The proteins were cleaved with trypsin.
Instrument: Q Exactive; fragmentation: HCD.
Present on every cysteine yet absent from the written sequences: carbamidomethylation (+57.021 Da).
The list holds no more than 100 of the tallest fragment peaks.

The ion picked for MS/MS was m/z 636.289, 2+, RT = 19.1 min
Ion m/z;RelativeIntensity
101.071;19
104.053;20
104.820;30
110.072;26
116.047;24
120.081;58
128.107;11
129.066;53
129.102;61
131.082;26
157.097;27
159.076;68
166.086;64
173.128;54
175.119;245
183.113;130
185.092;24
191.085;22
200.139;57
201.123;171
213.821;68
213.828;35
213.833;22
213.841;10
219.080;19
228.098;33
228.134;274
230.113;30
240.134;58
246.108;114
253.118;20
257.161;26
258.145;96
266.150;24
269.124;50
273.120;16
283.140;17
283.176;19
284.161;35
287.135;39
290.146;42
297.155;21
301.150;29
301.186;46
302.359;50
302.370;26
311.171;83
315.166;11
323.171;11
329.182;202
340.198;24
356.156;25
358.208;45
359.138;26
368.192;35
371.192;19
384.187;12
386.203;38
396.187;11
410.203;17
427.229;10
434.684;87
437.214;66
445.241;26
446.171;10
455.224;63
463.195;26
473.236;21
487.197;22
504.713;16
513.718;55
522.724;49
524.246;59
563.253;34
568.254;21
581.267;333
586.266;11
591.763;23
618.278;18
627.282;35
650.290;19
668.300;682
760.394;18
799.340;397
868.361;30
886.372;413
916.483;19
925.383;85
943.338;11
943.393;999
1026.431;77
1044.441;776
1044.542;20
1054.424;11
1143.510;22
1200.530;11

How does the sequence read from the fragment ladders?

Precursor record: m/z 636.289 | charge 2+ | neutral mass 1270.563 Da.

y ladder from the C-terminus, baseline water + proton = 19.018:
y1 175.119: +156.101 = R
y2 290.146: +115.027 = D
y3 437.214: +147.068 = F
y4 524.246: +87.032 = S
y5 581.267: +57.021 = G
y6 668.300: +87.033 = S
y7 799.340: +131.040 = M
y8 886.372: +87.032 = S
y9 943.393: +57.021 = G
y10 1044.441: +101.048 = T
y11 1143.510: +99.069 = V
y12 1200.530: +57.020 = G
Gap between the last y ion and the whole peptide (MH+): 71.04 = A

b ions, from the N-terminus, starting at a proton (1.007):
b ion 129.066: +128.059 = a gap that may be Q, or A + G (this step gives no order)
b ion 228.134: +99.068 = V
b ion 329.182: +101.048 = T
b ion 386.203: +57.021 = G
b ion 473.236: +87.033 = S

The matched sequence, AGVTGSMSGSFDR, has a theoretical mass of 1270.561 Da.

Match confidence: very high
Annotated peaks: 943.39 (y9), 1044.44 (y10), 668.30 (y6), 886.37 (y8), 799.34 (y7), 581.27 (y5), 228.13 (b3), 175.12 (y1), 329.18 (b4), 201.12 (int. VT), 183.11 (int. VT-H2O), 246.11 (int. TGS), 258.15 (int. GVT), 434.68 (y8-H2O(2+)), 925.38 (y9-H2O), 311.17 (b4-H2O), 1026.43 (y10-H2O), 159.08 (int. TG), 437.21 (y3), 455.22 (b6-H2O), 129.10 (int. GV-CO), 524.25 (y4), 120.08 (imm. F), 240.13 (int. GVT-H2O), 200.14 (a3), 513.72 (y10-H2O(2+)), 173.13 (int. VT-CO), 129.07 (b2), 522.72 (y10(2+)), 301.19 (a4), 358.21 (a5), 290.15 (y2), 386.20 (b5), 627.28 (parent-H2O(2+)), 368.19 (b5-H2O), 563.25 (y5-H2O), 228.10 (int. TGS-H2O), 868.36 (y8-H2O), 157.10 (int. GV), 463.20 (y9-H2O(2+)), 131.08 (int. TG-CO), 445.24 (a6), 591.76 (y12-H2O(2+)), 191.09 (int. SM-CO), 1143.51 (y11), 473.24 (b6), 104.05 (imm. M), 650.29 (y6-H2O), 219.08 (int. SM), 101.07 (a2), 273.12 (y2-NH3), 586.27 (b7-H2O), 315.17 (int. GVTG), 1200.53 (y12)